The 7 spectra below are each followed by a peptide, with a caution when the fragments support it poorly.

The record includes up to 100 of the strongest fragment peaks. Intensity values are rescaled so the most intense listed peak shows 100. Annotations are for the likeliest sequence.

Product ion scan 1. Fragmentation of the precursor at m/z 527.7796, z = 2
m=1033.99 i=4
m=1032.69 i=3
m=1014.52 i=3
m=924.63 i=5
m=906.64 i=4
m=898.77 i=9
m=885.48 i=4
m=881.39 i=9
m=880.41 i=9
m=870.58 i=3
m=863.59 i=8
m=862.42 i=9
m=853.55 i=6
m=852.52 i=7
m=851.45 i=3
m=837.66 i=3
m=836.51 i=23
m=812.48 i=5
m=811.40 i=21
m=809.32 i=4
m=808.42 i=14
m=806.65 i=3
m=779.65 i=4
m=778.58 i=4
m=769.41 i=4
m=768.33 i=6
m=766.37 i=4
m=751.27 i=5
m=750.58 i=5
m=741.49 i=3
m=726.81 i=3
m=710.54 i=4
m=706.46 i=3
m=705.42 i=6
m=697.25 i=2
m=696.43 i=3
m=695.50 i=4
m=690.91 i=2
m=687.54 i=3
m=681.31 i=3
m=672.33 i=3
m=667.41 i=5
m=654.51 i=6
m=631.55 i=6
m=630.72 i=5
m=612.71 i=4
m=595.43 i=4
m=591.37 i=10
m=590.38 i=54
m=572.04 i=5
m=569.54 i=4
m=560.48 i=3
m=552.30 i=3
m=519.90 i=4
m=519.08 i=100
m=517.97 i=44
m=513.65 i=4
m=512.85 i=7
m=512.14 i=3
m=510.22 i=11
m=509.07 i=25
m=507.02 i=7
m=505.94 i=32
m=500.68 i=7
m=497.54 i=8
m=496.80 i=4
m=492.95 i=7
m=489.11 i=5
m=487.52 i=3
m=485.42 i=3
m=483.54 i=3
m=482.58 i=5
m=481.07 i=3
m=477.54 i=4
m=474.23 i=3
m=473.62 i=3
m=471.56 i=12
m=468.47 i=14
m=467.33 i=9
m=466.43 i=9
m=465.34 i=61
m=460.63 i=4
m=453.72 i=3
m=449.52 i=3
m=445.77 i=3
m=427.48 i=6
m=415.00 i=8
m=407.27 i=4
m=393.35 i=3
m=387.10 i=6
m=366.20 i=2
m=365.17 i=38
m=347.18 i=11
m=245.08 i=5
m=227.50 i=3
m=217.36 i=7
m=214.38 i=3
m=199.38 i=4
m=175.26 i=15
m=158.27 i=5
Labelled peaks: y(1) +R (175.26) | y(5) (590.38) | y(8)^2 +ID[Cation:Na]T (471.56) | b(4) (465.34) | b(8) (880.41) | y(7)-NH3 (811.40) | b(3)-NH3 (347.18) | b(8)-H2O (862.42) | precursor-H2O^2 (519.08) | b(4)+i (466.43) | y(5)+i (591.37) | y(7)-NH3+i (812.48)
Sequence: LIDTAKDTR, carrying a sodium ion in place of a proton (+21.982 Da) at an undetermined site (prob. 0.90)

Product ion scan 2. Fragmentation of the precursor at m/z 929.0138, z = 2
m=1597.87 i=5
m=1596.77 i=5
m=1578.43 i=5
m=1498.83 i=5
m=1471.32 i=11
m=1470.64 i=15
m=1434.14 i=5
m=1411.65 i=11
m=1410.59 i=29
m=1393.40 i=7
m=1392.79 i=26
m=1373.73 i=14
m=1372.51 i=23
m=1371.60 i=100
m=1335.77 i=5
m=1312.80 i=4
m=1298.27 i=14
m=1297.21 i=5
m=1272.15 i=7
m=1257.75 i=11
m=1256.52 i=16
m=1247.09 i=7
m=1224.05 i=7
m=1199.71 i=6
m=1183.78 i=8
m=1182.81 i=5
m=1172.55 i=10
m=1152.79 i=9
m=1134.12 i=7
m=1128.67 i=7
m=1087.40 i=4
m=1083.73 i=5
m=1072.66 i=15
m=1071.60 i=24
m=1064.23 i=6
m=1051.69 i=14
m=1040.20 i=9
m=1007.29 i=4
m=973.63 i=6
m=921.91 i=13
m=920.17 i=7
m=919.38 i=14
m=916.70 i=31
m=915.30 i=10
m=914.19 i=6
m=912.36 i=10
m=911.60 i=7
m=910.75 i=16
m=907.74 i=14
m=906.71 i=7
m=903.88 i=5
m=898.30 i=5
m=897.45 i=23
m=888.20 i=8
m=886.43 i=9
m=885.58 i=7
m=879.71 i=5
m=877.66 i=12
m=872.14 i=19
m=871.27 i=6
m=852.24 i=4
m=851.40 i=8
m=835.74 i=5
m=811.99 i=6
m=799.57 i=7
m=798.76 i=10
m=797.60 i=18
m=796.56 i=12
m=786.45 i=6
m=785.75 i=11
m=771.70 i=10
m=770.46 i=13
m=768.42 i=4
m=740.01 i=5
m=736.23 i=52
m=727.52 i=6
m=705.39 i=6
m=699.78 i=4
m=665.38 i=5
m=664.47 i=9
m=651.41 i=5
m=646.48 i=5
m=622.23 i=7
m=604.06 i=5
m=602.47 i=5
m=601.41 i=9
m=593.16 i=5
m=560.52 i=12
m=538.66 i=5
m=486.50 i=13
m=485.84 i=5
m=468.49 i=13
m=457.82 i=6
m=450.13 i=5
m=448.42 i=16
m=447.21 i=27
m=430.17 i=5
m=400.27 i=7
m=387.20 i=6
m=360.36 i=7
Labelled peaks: y(4) (447.21) | y(5) +I (560.52) | y(7) +PL (770.46) | y(10) +FPG (1071.60) | y(11) +Q (1199.71) | y(12) +G (1256.52) | y(13) +N[Deamidated] (1371.60) | y(14) +V (1470.64) | y(14)^2 (736.23) | y(17)^2 +TVV (885.58) | b(4) (387.20) | b(6) +VN[Deamidated] (601.41) | b(8) +GQ (786.45) | b(11) +FPG (1087.40) | b(14) +PLI (1410.59) | b(16) +SV (1596.77) | y(4)-NH3 (430.17) | b(8)-H2O (768.42) | b(9)-H2O (915.30) | b(14)-H2O (1392.79) | y(10)+i (1072.66) | y(13)+i (1372.51) | b(14)+i (1411.65) | b(16)+i (1597.87)
Sequence: STVVVN[Deamidated]GQFPGPLISVNK (prob. 0.98)
Calculated monoisotopic mass: 1856.0044 Da

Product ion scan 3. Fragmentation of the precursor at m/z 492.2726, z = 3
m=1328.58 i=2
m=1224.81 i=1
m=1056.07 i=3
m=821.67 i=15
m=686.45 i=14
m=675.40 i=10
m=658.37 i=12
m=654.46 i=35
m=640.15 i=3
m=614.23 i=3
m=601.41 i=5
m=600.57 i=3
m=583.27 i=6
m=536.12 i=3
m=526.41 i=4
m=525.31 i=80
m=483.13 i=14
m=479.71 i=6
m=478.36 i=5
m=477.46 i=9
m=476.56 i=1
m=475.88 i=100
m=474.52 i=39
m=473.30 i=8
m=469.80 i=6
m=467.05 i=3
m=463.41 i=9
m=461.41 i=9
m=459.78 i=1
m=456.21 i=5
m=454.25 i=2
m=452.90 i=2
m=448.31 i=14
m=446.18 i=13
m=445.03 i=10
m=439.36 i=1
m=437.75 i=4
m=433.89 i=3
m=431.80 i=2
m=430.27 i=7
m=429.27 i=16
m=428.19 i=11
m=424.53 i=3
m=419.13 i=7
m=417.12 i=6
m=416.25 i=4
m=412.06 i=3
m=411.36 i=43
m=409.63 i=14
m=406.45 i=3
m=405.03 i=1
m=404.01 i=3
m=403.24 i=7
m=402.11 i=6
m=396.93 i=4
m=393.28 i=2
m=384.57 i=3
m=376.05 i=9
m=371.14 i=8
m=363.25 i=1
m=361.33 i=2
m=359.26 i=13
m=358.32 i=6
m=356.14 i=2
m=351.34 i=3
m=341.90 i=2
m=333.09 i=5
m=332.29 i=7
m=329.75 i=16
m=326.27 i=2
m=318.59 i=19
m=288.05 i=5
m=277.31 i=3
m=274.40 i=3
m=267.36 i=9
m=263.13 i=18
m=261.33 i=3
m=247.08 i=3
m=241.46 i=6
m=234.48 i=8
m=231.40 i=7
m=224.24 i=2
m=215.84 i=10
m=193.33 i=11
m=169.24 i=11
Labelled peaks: y(4) (428.19) | y(5) +P (525.31) | y(5)^2 (263.13) | y(6) +Q[Deamidated] (654.46) | y(7)^2 +Y (409.63) | y(8)^2 +G (437.75) | y(11)^2 +PDI (600.57) | b(5) (601.41) | b(6) +G (658.37) | b(6)^2 (329.75) | b(7) +Y (821.67) | b(7)^2 (411.36) | b(8)^2 +Q[Deamidated] (475.88) | b(5)-H2O (583.27) | y(5)+i (526.41)
Sequence: KFPDIGYQ[Deamidated]PPALK (prob. 0.99)
Calculated monoisotopic mass: 1473.7868 Da

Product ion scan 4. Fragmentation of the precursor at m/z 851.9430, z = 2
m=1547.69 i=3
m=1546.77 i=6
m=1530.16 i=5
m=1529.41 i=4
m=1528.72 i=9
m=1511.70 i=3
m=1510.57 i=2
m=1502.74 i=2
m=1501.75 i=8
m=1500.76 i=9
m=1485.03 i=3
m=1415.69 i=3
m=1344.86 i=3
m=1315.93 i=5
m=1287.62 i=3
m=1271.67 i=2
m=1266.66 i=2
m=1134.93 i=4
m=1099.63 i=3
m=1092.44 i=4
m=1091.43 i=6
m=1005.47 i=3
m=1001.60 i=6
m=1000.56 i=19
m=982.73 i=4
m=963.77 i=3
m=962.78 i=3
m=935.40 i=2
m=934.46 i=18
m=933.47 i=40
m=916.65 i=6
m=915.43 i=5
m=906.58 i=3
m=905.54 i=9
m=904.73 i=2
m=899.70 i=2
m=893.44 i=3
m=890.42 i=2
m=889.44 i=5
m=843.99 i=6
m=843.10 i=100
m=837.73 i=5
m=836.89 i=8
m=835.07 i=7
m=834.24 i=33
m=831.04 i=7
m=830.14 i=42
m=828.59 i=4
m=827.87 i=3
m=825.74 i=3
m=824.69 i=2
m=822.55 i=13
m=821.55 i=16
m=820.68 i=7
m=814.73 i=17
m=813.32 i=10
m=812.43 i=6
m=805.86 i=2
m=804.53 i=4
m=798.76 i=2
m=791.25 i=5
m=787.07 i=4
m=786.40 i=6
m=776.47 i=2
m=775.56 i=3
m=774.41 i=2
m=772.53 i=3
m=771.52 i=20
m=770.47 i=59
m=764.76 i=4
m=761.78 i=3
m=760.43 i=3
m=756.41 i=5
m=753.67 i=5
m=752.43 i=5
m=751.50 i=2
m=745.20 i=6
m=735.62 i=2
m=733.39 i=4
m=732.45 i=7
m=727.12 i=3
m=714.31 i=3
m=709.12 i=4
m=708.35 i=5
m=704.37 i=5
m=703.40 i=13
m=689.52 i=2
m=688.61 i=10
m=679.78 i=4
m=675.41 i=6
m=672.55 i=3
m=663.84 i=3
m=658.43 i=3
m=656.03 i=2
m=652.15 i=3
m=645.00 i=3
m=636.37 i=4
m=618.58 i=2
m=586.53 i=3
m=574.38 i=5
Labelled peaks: y(6) (586.53) | y(8) +PS (770.47) | y(10) +TE (1000.56) | y(13)^2 +SHE[Cation:Na] (688.61) | b(6) (703.40) | b(8) +TE (933.47) | b(12) (1287.62) | b(14) +GA (1415.69) | b(15) +L (1528.72) | y(8)-H2O (752.43) | b(7)-H2O (786.40) | b(8)-H2O (915.43) | a(6) (675.41) | a(8) (905.54) | a(15) (1500.76) | precursor-H2O^2 (843.10) | b(6)+i (704.37) | y(8)+i (771.52) | b(8)+i (934.46) | y(10)+i (1001.60)
Sequence: LTLSHETEPSGIGALR + a sodium ion in place of a proton (+21.982 Da) (site open) (prob. 0.90)

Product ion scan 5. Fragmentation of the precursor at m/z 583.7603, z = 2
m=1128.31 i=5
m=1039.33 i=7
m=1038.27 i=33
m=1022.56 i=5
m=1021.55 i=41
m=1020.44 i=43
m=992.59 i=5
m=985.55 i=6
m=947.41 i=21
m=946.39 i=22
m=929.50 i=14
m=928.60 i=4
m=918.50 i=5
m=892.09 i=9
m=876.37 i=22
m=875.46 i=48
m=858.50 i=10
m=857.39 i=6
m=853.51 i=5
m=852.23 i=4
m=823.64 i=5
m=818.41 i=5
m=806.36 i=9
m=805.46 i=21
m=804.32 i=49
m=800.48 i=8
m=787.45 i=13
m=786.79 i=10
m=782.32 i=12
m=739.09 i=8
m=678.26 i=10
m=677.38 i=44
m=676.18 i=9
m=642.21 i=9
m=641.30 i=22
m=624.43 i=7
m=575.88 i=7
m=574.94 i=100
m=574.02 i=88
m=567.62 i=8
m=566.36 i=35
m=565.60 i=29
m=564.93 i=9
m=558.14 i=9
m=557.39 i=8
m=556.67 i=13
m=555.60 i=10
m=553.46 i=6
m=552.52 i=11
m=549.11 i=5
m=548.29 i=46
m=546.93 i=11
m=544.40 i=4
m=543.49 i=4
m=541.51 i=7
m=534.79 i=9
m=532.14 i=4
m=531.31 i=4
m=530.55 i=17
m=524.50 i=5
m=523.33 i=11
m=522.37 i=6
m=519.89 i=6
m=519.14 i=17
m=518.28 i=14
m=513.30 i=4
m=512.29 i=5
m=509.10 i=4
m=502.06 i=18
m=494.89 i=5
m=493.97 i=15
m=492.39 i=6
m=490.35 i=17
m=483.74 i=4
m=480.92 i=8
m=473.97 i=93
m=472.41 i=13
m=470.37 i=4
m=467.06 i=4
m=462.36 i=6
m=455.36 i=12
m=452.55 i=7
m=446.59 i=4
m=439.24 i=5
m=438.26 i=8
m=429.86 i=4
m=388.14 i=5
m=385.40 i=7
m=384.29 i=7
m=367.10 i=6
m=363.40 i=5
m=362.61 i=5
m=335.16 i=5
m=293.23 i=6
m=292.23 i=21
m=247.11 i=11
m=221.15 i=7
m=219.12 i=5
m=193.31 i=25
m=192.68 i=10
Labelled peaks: y(4) (490.35) | y(5) +E[Cation:Na] (641.30) | y(6) +Y (804.32) | y(7) +A (875.46) | y(7)^2 (438.26) | y(8) +A (946.39) | y(8)^2 (473.97) | y(9)^2 +Y (555.60) | b(2) +GY (221.15) | b(3) +A (292.23) | b(4) +A (363.40) | b(6) +YE[Cation:Na] (677.38) | b(9) +QSQ (1020.44) | y(4)-H2O (472.41) | y(7)-H2O (857.39) | y(7)-NH3 (858.50) | y(8)-H2O (928.60) | y(8)-NH3 (929.50) | a(2) (193.31) | a(4) (335.16) | b(7)-H2O or y(6)-NH3 (787.45) | precursor-H2O^2 (574.94) | y(5)+i (642.21) | b(6)+i (678.26) | y(7)+i (876.37)
Sequence: GYAAYEQSQK and a sodium ion in place of a proton (+21.982 Da), position not fixed by the fragments (prob. 0.90)

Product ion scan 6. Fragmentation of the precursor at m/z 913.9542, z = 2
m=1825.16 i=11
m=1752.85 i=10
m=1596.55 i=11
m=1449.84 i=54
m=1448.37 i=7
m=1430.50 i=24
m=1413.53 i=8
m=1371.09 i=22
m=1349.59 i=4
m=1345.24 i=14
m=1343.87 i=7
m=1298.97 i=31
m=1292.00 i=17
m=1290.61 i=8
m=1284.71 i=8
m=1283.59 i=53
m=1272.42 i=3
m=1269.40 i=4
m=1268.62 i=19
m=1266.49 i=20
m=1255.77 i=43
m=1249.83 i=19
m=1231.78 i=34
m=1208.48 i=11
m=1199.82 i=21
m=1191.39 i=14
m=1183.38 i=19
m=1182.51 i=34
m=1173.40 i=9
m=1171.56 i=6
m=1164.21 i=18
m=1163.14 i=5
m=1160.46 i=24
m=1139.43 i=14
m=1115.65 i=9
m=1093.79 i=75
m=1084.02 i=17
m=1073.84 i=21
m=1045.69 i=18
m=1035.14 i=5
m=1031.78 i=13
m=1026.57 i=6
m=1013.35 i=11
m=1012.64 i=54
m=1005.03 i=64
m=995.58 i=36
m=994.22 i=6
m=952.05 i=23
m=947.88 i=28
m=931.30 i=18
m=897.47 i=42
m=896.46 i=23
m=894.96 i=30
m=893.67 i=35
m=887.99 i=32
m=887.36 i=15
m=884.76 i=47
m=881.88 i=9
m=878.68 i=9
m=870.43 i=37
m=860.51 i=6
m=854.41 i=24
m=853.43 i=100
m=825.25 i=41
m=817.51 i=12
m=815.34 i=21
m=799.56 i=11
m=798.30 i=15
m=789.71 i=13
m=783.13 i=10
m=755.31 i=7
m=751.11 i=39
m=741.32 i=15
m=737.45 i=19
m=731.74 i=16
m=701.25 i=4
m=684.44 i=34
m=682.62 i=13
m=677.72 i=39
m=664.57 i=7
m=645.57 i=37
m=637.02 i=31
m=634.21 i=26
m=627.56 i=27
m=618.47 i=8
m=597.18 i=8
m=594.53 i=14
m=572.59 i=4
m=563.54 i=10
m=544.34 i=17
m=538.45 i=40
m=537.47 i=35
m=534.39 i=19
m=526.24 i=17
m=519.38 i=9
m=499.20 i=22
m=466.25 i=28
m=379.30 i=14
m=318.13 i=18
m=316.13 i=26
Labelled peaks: y(3) +M[Oxidation]GR (379.30) | y(4) +S (466.25) | y(5) +A (537.47) | y(8) +NFV (897.47) | y(9) +N[Deamidated] (1012.64) | y(10)^2 +I (563.54) | y(11) +G (1182.51) | y(12) +T (1283.59) | y(14)^2 +LL (755.31) | b(3) +DTT (318.13) | b(5) +LL (544.34) | b(6) +T (645.57) | b(12) (1290.61) | y(5)-H2O (519.38) | y(6)-H2O (618.47) | b(5)-H2O (526.24) | b(6)-H2O (627.56) | b(7)-H2O (684.44) | b(10)-H2O (1026.57) | b(13)-H2O (1343.87) | y(11)+i (1183.38) | y(12)+i (1284.71)
Sequence: DTTLLTGIN[Deamidated]NFVASM[Oxidation]GR (prob. 0.95)
Calculated monoisotopic mass: 1825.8880 Da

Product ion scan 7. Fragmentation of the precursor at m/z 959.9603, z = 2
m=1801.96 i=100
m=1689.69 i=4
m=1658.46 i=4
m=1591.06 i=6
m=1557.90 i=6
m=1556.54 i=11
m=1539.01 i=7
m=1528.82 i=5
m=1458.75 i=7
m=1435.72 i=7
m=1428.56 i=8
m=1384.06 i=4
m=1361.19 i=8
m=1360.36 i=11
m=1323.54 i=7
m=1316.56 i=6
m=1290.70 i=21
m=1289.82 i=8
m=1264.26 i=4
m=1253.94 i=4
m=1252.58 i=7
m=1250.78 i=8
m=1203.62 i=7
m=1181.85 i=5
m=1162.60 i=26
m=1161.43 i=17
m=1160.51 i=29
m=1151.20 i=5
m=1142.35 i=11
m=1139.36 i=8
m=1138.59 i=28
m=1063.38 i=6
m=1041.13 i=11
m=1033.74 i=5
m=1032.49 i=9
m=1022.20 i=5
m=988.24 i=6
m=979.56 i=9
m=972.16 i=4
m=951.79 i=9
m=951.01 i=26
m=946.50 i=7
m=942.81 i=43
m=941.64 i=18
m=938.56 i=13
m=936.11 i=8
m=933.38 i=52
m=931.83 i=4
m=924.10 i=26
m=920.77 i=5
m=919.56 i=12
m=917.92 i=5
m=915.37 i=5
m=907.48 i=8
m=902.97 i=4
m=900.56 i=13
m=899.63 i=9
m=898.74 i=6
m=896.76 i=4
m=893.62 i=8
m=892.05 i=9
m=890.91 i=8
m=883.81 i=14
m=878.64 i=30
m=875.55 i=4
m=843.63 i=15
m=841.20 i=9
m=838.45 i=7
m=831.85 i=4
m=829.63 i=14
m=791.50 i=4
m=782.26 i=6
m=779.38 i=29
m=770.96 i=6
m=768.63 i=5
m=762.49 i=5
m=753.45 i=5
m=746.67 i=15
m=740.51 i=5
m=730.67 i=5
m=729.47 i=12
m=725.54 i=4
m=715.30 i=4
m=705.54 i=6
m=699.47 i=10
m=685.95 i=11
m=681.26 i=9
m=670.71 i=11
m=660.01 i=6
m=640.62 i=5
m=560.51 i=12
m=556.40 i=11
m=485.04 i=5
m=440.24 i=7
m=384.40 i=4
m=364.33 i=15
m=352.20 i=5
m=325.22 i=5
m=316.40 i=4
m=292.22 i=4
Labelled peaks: y(12) (1138.59) | y(14)^2 +AE[Cation:Na] (681.26) | y(16) +PV (1556.54) | b(3) +YAG (292.22) | b(10) (979.56) | b(13) +TAT (1252.58) | a(8) (753.45) | y(19)^2 or b(9) (878.64) | precursor-H2O^2 (951.01)
Sequence: YAGAPVAEPTTATGFASGTK and a sodium ion in place of a proton (+21.982 Da), position not fixed by the fragments (prob. 0.35)

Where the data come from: Organism(s): Serendipita vermifera MAFF 305830. Proteins were proteolysed with trypsin. Low-resolution MS/MS; allow 0.5 m/z on fragment masses.